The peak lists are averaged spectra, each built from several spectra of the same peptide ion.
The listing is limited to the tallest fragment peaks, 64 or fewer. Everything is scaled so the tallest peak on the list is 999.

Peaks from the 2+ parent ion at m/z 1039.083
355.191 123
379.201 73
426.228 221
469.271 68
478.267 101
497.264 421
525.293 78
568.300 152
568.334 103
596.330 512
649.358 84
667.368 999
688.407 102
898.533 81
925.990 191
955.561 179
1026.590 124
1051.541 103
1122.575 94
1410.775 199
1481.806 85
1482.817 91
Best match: PSAVAAVAPTWAGPLPIVFGR (99%)
Modifications: none
Chemical formula: C99H153N25O24
Theoretical neutral mass: 2076.1520 Da
Residues the ladder does not order: P1-V4, P9-W11, P14-L15, P16-I17, F19-R21
What each peak is: 355.19 b4 | 379.20 y3 | 426.23 b5 | 469.27 a6 | 478.27 y4 | 497.26 b6 | 568.33 a7 | 596.33 b7 | 649.36 b8-H2O | 667.37 b8 | 688.41 y6 | 898.53 y8 | 955.56 y9 | 1026.59 y10 | 1051.54 b11 | 1122.58 b12 | 1410.78 y13 | 1481.81 y14 | 1482.82 y14 13C

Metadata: Source species: Zea mays. Peptide fragmentation: CID.